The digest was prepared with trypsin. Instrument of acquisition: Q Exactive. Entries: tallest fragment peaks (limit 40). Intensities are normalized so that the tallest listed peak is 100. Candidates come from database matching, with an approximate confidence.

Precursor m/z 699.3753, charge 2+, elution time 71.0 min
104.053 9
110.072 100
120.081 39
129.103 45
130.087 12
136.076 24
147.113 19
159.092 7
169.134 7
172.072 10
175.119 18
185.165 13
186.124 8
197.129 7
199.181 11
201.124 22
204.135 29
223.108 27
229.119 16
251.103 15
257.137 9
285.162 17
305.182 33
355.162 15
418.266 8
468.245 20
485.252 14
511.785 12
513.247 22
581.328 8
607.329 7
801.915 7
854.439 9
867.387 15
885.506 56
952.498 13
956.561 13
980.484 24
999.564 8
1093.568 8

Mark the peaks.
147.113 is y_1; 204.135 is y_2; 305.182 is y_3; 418.266 is y_4; 885.506 is y_8; 511.785 is y_9^2+; 229.119 is b_2; 513.247 is b_4; 980.484 is b_8; 1093.568 is b_9; 129.103 is y_1-H2O; 130.087 is y_1-NH3; 186.124 is y_2-H2O; 201.124 is a_2; 485.252 is a_4; 355.162 is internal-PEQ; 468.245 is internal-PEQL; 581.328 is internal-PEQLI; 110.072 is immonium H; 120.081 is immonium F

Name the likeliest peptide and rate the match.
DLFHPEQLITGK, probability 99%

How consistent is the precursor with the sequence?
Theoretical m/z = 699.3748, thus error = +0.7 ppm.

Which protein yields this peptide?
Tubulin alpha chain (DPMN_058801, A0A9D4C2S2), residues 85 to 96.

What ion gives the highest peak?
m/z 110.072 is due to immonium H, that is, the immonium ion of histidine.

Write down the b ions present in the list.
b2, b4, b8 and b9.